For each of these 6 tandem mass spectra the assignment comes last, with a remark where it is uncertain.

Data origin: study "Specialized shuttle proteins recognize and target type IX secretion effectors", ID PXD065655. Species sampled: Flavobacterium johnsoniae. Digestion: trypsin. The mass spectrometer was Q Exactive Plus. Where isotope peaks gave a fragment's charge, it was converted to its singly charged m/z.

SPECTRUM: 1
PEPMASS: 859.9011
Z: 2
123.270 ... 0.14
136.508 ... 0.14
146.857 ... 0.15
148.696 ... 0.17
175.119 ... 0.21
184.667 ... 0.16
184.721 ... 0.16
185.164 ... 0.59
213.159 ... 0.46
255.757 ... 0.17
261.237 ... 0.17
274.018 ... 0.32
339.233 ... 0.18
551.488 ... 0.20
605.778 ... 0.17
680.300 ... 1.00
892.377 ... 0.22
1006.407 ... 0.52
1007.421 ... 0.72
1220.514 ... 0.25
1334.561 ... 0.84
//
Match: IVTANGGVN(+0.98)NANTSDDR (65%); or IVTAN(+0.98)GGVNNANTSDDR (15%)
Fragment ions, assuming the first:
175.119,y1
892.377,y8
1220.514,y12
1334.561,y13
213.159,b2
185.164,a2

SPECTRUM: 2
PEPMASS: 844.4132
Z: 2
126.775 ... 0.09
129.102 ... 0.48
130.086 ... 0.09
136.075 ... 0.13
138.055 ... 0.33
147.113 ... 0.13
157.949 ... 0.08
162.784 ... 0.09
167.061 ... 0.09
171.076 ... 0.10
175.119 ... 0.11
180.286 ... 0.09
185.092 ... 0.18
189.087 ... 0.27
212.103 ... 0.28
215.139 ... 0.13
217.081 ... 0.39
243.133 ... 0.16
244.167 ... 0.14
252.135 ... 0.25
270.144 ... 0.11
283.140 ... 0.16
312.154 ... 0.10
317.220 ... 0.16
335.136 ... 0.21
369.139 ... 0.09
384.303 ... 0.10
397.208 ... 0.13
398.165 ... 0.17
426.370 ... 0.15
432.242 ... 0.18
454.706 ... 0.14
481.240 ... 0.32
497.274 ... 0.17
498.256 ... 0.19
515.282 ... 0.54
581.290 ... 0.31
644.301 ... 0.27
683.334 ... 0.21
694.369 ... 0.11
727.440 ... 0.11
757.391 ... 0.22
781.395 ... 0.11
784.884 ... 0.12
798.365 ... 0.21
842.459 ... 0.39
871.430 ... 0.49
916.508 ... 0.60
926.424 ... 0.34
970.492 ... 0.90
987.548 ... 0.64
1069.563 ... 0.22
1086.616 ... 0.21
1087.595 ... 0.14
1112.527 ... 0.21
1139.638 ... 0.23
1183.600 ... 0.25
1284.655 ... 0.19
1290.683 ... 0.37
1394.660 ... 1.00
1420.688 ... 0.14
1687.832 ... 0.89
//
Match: GPNEGM(+15.99)VAGQSLVDAVK (85%)
Error: -7.6 ppm; Explained intensity: 28%; Backbone bonds with an ion: 7 of 16; Species: Flavobacterium johnsoniae
Fragment ions:
147.113,y1
317.220,y3
432.242,y4
916.508,y9
987.548,y10
1086.616,y11
1290.683,y13
398.165,b4
129.102,y1-H2O
130.086,y1-NH3
842.459,y8-NH3
1687.832,precursor

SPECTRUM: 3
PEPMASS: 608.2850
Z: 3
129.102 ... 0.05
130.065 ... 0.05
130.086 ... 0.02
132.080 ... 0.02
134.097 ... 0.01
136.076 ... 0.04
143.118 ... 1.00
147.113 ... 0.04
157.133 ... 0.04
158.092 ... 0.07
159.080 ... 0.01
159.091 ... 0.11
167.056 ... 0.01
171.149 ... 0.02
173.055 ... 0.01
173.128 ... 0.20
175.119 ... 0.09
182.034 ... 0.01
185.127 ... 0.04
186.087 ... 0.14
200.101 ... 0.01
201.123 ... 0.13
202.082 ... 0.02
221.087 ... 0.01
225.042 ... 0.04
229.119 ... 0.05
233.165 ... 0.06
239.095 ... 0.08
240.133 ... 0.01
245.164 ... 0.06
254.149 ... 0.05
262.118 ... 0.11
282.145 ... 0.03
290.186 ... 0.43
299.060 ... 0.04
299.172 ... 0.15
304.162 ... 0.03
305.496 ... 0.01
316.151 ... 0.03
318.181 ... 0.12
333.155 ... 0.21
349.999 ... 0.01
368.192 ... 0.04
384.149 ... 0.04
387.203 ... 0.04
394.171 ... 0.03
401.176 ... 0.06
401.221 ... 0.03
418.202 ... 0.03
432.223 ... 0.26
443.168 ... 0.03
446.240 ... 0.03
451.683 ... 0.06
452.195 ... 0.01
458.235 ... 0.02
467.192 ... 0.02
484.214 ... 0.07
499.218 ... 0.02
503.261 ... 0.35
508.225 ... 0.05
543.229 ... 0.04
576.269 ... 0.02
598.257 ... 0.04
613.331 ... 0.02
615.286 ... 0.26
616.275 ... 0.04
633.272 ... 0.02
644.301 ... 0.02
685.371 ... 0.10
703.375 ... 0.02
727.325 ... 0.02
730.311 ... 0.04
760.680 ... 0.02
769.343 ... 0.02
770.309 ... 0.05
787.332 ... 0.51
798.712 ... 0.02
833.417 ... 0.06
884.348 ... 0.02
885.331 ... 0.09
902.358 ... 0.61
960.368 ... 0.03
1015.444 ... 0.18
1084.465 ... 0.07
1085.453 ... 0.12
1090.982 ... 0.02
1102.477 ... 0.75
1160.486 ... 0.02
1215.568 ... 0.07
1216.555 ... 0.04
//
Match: unassigned

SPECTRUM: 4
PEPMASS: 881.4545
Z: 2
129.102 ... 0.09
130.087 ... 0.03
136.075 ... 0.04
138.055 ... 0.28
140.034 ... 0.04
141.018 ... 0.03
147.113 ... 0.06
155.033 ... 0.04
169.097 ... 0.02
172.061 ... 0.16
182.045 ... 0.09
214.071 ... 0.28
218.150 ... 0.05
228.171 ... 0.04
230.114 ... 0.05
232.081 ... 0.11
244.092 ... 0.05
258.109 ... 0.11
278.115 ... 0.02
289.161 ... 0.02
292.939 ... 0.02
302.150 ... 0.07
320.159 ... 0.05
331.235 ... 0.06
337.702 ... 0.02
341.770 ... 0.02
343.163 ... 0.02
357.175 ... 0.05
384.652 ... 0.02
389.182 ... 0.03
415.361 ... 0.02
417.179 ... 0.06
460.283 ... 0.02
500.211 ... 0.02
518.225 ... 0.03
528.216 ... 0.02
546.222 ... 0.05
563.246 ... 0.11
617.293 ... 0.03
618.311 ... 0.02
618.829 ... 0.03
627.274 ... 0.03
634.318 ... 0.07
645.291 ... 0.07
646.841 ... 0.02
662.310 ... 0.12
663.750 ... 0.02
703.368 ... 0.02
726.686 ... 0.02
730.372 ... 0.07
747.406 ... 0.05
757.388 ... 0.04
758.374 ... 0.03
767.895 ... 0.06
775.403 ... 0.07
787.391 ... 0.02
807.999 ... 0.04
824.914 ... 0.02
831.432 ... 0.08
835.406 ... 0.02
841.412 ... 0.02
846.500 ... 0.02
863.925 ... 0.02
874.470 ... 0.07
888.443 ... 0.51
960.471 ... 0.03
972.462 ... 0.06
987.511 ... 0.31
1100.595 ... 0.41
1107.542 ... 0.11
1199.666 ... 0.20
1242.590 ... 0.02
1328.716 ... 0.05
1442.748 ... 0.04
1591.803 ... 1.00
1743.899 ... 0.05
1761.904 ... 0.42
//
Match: (+27.99)-KYNEVLVGQNEELAK (45%); or K(+27.99)YNEVLVGQNEELAK (40%)
Fragment ions, assuming the first:
147.113,y1
218.150,y2
331.235,y3
460.283,y4
703.368,y6
888.443,y8
987.511,y9
1100.595,y10
1199.666,y11
1328.716,y12
1442.748,y13
320.159,b2
563.246,b4
662.310,b5
775.403,b6
874.470,b7
130.087,y1-NH3
302.150,b2-H2O
417.179,b3-NH3
546.222,b4-NH3
645.291,b5-NH3
757.388,b6-H2O
758.374,b6-NH3
129.102,a1
634.318,a5
747.406,a6
1761.904,precursor
244.092,internal NE
278.115,internal YN
343.163,internal NEV
136.075,Y immonium

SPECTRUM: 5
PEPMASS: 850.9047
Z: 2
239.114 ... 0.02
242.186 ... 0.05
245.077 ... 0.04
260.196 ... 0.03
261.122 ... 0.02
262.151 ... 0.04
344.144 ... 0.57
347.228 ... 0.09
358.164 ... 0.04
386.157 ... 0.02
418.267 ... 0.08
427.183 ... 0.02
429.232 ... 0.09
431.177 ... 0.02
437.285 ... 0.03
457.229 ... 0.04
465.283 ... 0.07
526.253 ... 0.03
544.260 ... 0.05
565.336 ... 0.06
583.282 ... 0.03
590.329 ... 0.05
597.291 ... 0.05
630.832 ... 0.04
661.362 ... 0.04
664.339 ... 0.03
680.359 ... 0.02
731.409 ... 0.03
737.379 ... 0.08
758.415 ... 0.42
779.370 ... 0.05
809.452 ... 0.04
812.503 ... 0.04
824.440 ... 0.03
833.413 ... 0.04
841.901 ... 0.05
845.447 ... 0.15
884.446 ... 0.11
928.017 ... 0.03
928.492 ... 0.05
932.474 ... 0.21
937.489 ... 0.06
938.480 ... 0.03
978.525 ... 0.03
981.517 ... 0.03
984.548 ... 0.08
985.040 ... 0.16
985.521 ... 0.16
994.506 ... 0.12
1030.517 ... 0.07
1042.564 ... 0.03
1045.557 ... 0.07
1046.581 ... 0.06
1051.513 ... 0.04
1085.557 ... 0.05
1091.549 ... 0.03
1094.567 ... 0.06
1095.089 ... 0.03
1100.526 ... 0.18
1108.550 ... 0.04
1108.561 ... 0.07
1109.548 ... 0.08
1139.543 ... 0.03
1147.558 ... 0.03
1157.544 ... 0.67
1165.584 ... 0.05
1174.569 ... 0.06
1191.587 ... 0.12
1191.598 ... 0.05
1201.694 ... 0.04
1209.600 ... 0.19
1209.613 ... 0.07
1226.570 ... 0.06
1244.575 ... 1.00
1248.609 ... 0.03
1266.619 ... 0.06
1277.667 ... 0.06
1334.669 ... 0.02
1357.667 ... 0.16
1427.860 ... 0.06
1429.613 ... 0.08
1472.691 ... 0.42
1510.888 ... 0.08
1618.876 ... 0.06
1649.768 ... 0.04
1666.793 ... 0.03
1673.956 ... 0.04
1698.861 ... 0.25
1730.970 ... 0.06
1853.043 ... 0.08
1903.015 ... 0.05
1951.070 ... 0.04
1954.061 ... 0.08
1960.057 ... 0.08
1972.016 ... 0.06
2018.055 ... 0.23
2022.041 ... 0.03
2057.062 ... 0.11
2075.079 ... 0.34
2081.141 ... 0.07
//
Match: VEDLSGDTFD(+57.02)FASLK (65%); or VEDLSGD(+57.02)TFDFASLK (5%)
Fragment ions, assuming the first:
260.196,y2
347.228,y3
418.267,y4
565.336,y5
737.379,y6
884.446,y7
1100.526,y9
1157.544,y10
1244.575,y11
1357.667,y12
1472.691,y13
344.144,b3
457.229,b4
544.260,b5
242.186,y2-H2O
1139.543,y10-H2O
1226.570,y11-H2O
526.253,b5-H2O
429.232,a4
841.901,precursor-H2O(2+)

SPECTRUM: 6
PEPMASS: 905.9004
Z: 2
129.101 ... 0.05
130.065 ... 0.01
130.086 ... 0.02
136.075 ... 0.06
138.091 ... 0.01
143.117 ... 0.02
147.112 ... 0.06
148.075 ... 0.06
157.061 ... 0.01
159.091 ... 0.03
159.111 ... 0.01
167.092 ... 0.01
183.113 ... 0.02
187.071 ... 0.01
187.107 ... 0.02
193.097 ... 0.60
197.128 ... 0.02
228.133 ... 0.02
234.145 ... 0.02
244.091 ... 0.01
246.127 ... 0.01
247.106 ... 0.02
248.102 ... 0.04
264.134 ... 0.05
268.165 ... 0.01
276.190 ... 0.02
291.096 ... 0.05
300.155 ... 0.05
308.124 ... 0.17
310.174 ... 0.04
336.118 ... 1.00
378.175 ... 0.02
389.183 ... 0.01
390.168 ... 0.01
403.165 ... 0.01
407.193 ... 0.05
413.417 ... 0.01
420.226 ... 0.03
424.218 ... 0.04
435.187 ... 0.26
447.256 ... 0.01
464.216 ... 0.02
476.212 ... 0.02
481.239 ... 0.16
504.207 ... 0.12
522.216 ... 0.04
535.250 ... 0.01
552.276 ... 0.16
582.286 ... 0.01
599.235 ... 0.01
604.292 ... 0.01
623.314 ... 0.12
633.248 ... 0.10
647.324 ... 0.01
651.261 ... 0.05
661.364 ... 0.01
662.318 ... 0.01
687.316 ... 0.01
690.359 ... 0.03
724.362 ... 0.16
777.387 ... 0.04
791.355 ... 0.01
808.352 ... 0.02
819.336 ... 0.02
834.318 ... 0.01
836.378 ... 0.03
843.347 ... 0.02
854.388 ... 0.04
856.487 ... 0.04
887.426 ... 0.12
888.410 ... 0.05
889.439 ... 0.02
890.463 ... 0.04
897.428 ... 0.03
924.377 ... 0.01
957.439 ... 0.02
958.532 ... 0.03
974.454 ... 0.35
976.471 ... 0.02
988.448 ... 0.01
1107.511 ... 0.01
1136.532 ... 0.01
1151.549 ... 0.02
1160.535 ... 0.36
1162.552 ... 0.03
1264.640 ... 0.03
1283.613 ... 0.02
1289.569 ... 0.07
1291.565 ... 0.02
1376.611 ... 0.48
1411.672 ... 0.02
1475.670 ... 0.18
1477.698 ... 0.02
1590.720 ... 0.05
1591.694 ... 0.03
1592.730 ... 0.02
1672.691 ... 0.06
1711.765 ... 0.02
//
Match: (+57.02)-YDVSEWSYTAAGNYK (65%); or YD(+57.02)VSEWSYTAAGNYK (20%)
Fragment ions, assuming the first:
147.112,y1
310.174,y2
424.218,y3
481.239,y4
552.276,y5
623.314,y6
724.362,y7
887.426,y8
974.454,y9
1160.535,y10
1289.569,y11
1376.611,y12
1475.670,y13
1590.720,y14
336.118,b2
435.187,b3
522.216,b4
651.261,b5
924.377,b7
129.101,y1-H2O
130.086,y1-NH3
464.216,y4-NH3
535.250,y5-NH3
957.439,y9-NH3
504.207,b4-H2O
633.248,b5-H2O
819.336,b6-H2O
193.097,a1
308.124,a2
407.193,a3
159.111,internal VS-CO
187.107,internal VS
136.075,Y immonium
159.091,W immonium